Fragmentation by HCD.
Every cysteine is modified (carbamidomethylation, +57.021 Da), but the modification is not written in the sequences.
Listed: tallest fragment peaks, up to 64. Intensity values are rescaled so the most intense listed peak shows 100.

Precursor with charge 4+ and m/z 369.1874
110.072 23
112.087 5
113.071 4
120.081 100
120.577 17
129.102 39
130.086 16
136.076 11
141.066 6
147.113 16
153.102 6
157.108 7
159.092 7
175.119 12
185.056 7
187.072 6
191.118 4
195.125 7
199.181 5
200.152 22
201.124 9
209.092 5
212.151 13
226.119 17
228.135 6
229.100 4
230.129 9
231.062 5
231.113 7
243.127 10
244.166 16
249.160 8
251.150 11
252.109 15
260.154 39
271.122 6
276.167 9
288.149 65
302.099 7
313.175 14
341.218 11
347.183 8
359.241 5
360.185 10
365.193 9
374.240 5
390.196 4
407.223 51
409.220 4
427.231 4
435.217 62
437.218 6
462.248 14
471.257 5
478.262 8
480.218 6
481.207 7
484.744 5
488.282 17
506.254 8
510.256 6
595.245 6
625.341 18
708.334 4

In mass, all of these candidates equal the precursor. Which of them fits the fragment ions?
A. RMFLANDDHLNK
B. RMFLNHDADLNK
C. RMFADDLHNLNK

Choice C (RMFADDLHNLNK).

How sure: firm, 99%
Fragment ions: 147.113 y1, 374.240 y3, 488.282 y4, 625.341 y5, 313.175 y5²⁺, 427.231 y7²⁺, 484.744 y8²⁺, 288.149 b2, 435.217 b3, 506.254 b4, 129.102 y1-H2O, 130.086 y1-NH3, 471.257 y4-NH3, 271.122 b2-NH3, 260.154 a2, 407.223 a3, 478.262 a4, 187.072 int AD, 228.135 int NL, 231.062 int DD, 251.150 int LH, 252.109 int HN, 302.099 int ADD, 365.193 int LHN, 480.218 int DLHN, 481.207 int DDLH, 110.072 immonium H, 112.087 immonium R-NH3, 120.081 immonium F